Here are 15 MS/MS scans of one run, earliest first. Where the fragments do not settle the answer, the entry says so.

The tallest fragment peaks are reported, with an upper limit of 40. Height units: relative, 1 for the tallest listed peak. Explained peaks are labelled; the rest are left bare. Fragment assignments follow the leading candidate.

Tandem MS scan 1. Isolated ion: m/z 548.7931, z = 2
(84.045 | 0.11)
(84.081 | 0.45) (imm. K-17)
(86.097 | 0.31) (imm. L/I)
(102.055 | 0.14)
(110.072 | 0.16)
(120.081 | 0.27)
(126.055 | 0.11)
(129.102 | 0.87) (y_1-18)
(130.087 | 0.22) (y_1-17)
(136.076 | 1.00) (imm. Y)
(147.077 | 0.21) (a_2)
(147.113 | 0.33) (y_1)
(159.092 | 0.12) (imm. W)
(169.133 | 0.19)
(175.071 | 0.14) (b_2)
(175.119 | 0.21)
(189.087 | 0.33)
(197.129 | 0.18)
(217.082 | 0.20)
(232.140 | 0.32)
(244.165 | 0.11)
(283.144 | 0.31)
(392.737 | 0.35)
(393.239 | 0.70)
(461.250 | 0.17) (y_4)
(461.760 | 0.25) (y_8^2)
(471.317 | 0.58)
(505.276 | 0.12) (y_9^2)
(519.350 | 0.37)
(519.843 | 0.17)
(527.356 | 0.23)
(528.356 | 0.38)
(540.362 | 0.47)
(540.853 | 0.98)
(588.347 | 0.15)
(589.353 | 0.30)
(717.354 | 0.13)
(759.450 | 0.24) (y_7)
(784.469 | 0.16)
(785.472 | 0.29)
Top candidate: SSYGLKGAWK, 0.99

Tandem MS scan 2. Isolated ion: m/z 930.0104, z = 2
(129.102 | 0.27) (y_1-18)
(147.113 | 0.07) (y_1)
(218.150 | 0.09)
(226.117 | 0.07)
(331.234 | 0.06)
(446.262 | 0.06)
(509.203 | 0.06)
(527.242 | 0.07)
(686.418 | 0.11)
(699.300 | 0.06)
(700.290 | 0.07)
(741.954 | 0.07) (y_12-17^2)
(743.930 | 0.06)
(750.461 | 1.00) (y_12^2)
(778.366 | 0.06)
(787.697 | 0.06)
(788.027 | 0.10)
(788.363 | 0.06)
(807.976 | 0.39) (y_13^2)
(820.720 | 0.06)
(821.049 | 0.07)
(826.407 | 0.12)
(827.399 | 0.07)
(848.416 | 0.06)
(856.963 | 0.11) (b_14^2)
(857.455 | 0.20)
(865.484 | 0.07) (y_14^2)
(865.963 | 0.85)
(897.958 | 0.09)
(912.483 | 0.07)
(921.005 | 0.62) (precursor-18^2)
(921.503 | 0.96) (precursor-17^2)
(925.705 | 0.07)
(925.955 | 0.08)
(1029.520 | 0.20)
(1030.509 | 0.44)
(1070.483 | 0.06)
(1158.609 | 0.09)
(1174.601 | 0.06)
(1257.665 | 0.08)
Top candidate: EDDVRQYVVRKPLNK, 0.90

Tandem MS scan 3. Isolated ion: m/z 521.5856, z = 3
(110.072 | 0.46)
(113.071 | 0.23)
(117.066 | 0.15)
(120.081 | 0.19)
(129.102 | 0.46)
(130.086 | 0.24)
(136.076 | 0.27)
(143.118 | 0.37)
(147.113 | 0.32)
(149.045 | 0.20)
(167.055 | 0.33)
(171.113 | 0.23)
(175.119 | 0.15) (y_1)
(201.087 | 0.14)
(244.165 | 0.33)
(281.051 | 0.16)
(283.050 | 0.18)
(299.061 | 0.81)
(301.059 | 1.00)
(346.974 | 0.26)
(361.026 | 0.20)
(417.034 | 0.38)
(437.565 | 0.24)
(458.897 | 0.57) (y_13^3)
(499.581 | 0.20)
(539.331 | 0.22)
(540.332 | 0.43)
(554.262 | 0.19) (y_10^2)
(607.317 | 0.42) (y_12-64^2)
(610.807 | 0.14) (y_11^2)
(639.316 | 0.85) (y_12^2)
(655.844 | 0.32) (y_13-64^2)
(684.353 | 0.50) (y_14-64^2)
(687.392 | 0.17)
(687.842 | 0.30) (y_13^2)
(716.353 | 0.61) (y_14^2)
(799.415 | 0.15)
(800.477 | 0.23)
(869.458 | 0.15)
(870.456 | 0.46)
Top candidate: MGPGIDRISGAGM(ox)ER, 0.90

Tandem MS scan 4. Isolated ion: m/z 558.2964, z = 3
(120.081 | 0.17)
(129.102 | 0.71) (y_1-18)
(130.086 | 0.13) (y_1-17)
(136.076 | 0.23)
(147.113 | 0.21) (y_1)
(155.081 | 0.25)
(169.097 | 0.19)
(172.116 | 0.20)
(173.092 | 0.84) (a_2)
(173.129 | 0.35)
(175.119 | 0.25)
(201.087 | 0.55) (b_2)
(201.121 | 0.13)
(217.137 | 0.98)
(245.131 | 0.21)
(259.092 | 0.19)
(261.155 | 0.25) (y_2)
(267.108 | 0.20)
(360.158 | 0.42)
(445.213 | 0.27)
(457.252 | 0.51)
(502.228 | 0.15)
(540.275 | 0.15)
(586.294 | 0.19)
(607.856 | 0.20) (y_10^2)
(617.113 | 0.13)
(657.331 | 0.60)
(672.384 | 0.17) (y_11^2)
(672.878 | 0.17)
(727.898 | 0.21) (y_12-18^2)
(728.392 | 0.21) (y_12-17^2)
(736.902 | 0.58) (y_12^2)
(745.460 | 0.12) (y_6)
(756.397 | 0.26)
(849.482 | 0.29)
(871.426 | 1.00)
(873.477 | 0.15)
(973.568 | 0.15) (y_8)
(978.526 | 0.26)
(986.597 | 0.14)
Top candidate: AEEELQDIKDKINK, 0.99

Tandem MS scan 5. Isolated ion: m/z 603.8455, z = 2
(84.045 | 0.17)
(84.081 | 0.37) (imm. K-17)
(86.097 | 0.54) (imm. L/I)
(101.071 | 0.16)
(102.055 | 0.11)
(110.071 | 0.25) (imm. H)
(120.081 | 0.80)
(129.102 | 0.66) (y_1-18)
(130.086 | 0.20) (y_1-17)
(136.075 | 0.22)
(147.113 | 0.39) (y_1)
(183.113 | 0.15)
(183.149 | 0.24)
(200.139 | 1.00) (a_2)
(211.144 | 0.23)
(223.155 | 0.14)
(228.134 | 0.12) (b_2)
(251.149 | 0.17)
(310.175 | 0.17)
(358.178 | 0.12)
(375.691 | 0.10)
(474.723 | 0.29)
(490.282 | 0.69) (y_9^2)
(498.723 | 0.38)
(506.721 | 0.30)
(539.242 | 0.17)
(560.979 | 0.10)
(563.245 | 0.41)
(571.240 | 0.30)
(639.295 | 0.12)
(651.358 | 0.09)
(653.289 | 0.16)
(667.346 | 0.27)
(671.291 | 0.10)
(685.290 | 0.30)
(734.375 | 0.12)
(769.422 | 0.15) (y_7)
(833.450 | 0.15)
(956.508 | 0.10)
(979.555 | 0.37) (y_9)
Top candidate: NLPLDHASLVK, 0.90

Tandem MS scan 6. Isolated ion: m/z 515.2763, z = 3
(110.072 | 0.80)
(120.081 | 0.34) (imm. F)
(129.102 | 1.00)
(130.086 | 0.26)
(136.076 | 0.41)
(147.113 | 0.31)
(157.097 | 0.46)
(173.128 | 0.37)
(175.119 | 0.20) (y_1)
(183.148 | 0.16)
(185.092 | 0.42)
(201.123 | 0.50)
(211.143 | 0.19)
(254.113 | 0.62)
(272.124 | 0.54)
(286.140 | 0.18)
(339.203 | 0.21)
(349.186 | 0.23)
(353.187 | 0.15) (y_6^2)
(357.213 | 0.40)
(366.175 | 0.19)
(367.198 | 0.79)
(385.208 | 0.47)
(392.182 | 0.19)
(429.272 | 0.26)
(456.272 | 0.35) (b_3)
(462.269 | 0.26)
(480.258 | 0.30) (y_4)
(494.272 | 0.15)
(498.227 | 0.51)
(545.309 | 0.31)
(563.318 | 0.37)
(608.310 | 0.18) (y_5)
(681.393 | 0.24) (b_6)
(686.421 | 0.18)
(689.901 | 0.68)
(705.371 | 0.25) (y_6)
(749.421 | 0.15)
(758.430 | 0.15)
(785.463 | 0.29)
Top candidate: RWLPAGTGPQAFSR, 0.90

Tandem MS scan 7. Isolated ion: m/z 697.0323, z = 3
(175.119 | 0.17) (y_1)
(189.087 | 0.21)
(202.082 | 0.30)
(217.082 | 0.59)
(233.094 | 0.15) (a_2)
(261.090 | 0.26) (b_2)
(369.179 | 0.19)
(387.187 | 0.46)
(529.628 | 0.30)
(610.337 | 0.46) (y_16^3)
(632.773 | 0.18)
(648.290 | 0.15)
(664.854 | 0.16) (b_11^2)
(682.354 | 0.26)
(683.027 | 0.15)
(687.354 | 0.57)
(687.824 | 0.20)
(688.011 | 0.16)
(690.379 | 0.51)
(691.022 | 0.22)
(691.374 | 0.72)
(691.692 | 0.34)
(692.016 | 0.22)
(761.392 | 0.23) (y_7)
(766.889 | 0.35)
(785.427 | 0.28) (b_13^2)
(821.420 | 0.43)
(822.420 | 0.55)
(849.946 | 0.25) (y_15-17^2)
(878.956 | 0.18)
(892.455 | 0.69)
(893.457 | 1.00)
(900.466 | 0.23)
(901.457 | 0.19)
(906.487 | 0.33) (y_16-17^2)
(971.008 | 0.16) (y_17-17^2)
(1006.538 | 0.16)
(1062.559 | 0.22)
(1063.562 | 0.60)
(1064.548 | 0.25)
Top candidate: MEIEGRTIRLELQGSNSR, 0.60 / anything else, 0.40

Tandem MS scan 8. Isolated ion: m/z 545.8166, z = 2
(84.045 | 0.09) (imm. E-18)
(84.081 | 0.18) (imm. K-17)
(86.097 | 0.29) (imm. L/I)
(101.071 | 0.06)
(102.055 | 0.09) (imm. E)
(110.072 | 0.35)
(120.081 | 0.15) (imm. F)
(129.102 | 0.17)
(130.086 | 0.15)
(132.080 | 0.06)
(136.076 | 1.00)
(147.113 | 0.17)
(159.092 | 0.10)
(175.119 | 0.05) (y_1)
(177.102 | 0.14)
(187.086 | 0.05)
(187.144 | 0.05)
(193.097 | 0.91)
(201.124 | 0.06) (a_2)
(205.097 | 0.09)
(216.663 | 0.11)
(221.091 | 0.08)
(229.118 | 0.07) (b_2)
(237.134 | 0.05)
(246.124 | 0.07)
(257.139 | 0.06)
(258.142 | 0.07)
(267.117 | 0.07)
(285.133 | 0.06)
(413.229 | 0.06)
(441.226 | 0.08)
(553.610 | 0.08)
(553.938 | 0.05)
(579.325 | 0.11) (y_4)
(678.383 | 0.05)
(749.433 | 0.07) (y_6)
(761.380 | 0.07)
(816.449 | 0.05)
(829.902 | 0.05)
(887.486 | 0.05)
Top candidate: LDLAVFKER, 0.99

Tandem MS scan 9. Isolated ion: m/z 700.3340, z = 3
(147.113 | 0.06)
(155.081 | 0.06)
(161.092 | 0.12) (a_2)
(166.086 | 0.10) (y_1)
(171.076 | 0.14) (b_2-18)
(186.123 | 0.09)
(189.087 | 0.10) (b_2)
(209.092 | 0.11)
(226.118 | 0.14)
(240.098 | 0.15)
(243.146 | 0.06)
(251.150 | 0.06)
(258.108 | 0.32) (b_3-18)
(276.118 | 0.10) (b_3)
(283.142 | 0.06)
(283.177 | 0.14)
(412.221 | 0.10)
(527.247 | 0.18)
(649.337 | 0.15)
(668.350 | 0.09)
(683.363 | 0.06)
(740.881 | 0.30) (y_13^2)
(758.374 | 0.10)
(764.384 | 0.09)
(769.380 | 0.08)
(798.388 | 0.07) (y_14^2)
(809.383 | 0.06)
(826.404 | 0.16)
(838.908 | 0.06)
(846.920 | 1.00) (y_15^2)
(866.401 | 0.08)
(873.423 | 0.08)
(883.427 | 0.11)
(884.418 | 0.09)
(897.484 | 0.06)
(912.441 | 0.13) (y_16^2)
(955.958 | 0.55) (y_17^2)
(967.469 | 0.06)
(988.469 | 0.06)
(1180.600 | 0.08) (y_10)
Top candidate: STSMPDSGRPAFRVVDTEF, 0.90

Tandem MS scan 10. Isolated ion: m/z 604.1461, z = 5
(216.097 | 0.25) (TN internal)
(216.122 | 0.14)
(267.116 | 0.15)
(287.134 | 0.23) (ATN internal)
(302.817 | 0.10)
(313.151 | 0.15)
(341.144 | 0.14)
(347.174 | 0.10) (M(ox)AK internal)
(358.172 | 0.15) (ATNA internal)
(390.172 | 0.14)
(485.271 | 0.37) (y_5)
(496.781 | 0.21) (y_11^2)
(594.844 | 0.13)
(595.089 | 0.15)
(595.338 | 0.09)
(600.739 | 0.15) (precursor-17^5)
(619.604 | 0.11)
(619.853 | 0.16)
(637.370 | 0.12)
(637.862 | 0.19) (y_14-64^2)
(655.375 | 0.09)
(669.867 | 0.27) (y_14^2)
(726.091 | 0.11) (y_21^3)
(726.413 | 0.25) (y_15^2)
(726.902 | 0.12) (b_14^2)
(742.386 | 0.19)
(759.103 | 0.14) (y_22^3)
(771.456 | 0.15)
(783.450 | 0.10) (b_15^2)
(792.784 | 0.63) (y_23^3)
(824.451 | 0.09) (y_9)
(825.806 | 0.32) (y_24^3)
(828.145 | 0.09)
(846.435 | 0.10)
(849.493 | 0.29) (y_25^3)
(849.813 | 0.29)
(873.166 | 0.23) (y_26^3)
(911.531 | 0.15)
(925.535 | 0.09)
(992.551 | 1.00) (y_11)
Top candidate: LATNAAVTVLRVDQIIM(ox)AKPAGGPKPPSGK, 0.90

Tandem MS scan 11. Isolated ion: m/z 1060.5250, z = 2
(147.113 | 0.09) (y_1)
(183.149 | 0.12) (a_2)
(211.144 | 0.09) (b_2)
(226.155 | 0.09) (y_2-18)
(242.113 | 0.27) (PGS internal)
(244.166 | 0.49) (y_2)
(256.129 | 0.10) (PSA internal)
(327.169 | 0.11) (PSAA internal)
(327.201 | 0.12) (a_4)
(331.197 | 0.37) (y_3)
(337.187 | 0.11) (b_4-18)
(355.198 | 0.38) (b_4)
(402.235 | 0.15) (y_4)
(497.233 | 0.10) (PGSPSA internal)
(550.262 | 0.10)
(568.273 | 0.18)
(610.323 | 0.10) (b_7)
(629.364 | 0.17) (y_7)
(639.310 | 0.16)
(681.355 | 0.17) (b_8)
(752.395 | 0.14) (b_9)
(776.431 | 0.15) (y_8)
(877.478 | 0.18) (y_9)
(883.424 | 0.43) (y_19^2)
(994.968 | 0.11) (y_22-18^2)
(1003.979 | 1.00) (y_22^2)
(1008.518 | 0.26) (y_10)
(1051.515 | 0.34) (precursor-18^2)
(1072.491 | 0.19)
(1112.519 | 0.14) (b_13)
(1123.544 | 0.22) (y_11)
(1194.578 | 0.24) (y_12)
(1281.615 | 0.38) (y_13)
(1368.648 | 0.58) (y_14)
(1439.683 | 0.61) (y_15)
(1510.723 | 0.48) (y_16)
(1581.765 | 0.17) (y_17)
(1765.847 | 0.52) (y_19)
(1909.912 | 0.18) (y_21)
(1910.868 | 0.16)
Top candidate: IPGSPSAAASSADMTFGGLASPK, 0.99

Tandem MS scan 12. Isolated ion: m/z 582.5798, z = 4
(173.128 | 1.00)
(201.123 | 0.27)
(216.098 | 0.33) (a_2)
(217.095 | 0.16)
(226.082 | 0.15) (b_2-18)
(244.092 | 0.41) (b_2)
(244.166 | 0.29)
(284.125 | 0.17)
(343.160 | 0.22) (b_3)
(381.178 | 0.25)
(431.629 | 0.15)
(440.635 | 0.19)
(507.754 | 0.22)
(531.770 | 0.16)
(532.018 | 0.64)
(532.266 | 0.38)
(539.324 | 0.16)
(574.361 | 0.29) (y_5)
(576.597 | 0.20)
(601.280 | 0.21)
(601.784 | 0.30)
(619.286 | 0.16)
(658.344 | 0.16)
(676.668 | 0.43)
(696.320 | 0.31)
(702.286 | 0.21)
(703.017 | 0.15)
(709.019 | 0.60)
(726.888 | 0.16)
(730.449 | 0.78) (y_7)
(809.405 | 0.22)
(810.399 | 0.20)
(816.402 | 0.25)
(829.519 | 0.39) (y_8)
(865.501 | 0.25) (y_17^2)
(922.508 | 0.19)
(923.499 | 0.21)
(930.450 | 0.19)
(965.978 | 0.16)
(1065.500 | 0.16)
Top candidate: NEVAALTAAGKEVMIVGVGEKIK, 0.90

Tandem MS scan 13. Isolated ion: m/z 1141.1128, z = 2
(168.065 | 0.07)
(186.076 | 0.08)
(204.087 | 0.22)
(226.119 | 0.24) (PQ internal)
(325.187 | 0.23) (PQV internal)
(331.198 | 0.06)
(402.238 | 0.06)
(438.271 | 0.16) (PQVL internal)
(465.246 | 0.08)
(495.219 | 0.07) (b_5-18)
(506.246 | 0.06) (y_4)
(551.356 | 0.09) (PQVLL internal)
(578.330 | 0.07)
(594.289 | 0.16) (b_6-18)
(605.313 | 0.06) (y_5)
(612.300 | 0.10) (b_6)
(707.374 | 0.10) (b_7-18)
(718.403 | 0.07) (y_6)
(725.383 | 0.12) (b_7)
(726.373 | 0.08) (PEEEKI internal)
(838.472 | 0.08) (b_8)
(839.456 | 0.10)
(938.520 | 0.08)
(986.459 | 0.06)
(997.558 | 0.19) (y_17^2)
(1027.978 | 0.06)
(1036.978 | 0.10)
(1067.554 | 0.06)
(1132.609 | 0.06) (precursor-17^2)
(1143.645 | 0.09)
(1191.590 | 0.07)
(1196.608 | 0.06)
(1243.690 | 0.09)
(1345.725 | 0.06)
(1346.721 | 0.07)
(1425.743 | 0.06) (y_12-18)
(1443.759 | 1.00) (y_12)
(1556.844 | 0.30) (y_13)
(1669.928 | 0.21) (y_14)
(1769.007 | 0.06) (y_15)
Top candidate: ESAPQVLLPEEEKIIVEETK, 0.90

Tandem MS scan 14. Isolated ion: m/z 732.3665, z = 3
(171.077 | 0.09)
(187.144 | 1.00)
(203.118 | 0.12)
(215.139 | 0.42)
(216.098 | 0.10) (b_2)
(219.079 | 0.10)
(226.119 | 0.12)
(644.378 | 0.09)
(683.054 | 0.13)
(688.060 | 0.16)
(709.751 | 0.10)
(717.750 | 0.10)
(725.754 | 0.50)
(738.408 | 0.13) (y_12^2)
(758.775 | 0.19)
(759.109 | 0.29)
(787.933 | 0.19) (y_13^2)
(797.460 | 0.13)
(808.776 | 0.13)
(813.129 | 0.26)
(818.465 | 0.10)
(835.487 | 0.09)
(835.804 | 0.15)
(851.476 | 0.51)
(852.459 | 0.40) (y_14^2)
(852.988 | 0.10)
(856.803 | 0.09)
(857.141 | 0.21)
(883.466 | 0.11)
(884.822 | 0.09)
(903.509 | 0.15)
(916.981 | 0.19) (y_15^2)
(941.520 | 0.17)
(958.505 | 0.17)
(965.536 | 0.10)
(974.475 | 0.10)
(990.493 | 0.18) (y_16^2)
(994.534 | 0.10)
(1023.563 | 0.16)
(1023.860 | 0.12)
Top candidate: SQM(ox)EEVQDELFQRLTIGR, 0.90

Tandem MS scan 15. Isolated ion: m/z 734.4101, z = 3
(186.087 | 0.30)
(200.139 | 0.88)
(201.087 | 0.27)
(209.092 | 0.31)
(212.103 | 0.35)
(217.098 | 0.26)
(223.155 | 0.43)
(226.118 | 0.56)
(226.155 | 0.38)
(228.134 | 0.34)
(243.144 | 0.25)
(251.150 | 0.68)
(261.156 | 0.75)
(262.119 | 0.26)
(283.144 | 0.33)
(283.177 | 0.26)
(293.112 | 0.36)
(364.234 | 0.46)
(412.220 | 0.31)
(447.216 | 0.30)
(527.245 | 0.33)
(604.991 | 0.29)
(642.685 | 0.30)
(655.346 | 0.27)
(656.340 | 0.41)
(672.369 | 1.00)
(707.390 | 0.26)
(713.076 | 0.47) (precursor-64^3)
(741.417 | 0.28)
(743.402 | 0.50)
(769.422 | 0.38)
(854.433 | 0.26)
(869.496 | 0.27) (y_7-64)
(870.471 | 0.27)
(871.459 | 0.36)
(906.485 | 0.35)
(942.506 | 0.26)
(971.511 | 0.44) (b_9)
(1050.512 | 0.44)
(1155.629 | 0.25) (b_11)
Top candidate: SILRDALSDLALHFLNKM(ox)K, 0.60 / anything else, 0.40

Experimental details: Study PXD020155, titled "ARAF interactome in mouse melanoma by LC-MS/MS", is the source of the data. Sample organism: Mus musculus. Recorded for this sample: strain: NRAS-mutated mouse melanoma cells; material: cultured melanoma cells; medium: HAM F-12 with 10% fetal bovine serum; extract: anti-ARAF immunoprecipitation, on-bead tryptic digest. The peptides result from digestion with trypsin. Spectra from Q Exactive HF-X, fragmentation method HCD.